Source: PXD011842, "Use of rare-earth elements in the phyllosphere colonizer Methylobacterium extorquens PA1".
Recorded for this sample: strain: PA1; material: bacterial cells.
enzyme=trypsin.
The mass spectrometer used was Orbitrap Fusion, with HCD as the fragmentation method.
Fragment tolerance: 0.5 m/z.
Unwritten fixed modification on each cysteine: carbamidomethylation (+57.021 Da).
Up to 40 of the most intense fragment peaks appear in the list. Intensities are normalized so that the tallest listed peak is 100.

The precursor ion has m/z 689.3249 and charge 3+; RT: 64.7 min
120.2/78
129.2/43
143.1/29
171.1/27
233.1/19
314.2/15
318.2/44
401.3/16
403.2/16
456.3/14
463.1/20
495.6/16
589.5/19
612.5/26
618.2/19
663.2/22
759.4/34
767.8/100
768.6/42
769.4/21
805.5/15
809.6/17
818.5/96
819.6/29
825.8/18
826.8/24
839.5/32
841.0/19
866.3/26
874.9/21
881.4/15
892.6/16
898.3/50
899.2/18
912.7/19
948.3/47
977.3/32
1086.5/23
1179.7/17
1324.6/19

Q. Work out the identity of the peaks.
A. 120.2 = imm(F) | 143.1 = a2 | 171.1 = b2 | 318.2 = b3 | 403.2 = a4 | 612.5 = y9^2 or b11-H2O^2 | 663.2 = y10^2 | 767.8 = y12^2 | 809.6 = b14^2 or y13-H2O^2 | 818.5 = y13^2 | 874.9 = y14^2 | 948.3 = y15^2 | 977.3 = y16^2 | 1086.5 = y8 | 1324.6 = y10

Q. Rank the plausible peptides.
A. LGFITPLTHNFCESCNR, confident

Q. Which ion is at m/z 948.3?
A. m/z 948.3: y15^2, the last 15 residues (FITPLTHNFCESCNR), charge 2+.

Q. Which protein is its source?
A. GTP 3',8-cyclase (moaA, A0A2N9AQZ0), residues 279 to 295.

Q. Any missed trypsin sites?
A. It has none.